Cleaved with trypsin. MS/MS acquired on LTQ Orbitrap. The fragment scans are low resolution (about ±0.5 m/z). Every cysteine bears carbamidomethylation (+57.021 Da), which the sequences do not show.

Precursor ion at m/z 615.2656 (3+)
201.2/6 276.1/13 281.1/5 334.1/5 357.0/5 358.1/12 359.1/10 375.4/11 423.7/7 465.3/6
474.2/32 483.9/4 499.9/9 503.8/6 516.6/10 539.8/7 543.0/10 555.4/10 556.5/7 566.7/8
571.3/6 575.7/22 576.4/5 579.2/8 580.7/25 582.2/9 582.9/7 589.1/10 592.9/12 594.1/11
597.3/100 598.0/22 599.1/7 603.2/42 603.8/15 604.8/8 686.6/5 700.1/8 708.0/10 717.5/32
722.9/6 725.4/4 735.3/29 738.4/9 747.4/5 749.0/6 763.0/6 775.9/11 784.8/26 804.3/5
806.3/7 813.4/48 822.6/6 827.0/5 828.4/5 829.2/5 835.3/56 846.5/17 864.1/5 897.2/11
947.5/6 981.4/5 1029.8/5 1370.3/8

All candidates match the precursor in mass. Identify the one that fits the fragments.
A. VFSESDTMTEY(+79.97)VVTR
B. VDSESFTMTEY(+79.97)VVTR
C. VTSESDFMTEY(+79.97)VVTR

C fits best. b and y ions matched to peaks: 12 for A, 11 for B and 14 for C.

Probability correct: 0.99
What each peak is: 201.2: b2 | 276.1: y2 | 358.1: y3-NH3 | 375.4: y3 | 423.7: y6++ | 465.3: y7-H2O++ | 474.2: y4 or y7++ | 499.9: b9++ | 539.8: y8++ | 555.4: b10-H2O++ | 717.5: y5 | 735.3: b12++ | 775.9: b13-H2O++ | 784.8: b13++ | 813.4: y13-H2O++ | 822.6: y13++ | 828.4: y6-H2O | 835.3: b14++ | 846.5: y6 | 897.2: b8 | 947.5: y7